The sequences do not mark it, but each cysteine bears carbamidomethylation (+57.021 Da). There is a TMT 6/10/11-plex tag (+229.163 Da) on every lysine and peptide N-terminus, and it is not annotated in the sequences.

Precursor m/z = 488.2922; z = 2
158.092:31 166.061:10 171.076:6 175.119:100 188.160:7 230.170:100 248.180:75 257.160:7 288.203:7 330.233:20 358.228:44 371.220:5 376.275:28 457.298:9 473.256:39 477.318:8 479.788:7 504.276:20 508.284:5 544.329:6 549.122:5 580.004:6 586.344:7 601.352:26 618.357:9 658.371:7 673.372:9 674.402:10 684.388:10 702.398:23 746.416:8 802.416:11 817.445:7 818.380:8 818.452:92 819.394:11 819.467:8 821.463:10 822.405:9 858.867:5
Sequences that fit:
  QVSGTVR [near certain, 98%]
Modified residues: only the fixed ones
Molecular formula: C38[13C]4H75N12[15N]O13
Error: -1.4 ppm
Cleavages seen: 6 of 6
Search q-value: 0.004
Protein's organism: Homo sapiens
Measured neutral mass: 974.570 Da
Order not fixed by the main ion series: none
Peak identities: 158.09 [y1-NH3], 175.12 [y1], 230.17 [intact tag], 257.16 [y2-NH3], 330.23 [a1], 358.23 [b1], 457.30 [b2], 544.33 [b3], 601.35 [b4], 618.36 [y6], 674.40 [a5], 684.39 [b5-H2O], 702.40 [b5]

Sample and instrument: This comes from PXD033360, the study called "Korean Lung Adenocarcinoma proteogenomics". Sample source (organism): Homo sapiens. Recorded for this sample: material: lung tissue; clinical group: never-smoker lung adenocarcinoma without EGFR or ALK alteration; extract: tryptic peptides, high-pH reversed-phase fraction, global proteome; fraction: 6. Digestion of the proteins employed trypsin. Mass spectrometer Q Exactive, fragmentation HCD.